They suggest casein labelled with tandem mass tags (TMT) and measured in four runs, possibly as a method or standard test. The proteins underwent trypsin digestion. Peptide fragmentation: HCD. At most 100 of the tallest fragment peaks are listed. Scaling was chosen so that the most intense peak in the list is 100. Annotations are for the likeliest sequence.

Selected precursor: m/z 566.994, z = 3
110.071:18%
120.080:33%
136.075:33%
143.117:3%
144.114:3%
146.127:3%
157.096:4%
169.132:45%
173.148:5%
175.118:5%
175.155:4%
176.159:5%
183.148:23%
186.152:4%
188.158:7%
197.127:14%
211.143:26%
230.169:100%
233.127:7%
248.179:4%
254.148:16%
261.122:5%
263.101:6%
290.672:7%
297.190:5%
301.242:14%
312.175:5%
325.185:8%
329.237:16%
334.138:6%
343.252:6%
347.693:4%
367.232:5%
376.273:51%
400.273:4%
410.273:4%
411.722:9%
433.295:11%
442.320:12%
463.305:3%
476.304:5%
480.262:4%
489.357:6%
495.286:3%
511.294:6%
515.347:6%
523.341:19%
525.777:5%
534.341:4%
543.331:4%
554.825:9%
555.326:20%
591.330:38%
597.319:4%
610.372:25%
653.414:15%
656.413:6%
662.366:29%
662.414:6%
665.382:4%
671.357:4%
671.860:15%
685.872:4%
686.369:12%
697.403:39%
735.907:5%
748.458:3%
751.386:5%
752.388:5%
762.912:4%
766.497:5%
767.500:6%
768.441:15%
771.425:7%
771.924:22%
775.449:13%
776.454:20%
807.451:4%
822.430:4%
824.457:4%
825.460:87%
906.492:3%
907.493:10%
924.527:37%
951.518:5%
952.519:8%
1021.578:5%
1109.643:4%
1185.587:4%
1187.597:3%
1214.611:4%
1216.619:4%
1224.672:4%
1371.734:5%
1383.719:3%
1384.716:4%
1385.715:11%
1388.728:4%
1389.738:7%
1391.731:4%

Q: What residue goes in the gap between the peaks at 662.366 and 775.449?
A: A residue mass of 113.084, that of leucine or isoleucine (L/I), matches the observed gap of 113.083.

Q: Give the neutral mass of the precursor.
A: 1697.960 Da [(m/z − 1.00728) × 3].

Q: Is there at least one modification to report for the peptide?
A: Yes, specifically a TMT 6/10/11-plex tag on the N-terminus and a TMT 6/10/11-plex tag on K10.

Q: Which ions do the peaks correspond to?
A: y1 (376.273), y5 (924.527), y7++ (554.825), y9++ (685.872), b1 (329.237), b2 (476.304), b3 (591.330), b4 (662.366), b5 (775.449), b6 (906.492), y2-NH3 (515.347), y3-NH3 (662.414), y4-NH3 (776.454), y5-NH3 (907.493), a1 (301.242), internal-FDA (334.138), imm F (120.080), intact tag (230.169)

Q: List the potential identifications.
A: [TMT6plex]-VFDAIMNFRK[TMT6plex]
Conf.: 99%

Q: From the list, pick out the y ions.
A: y1, y5, y7 and y9.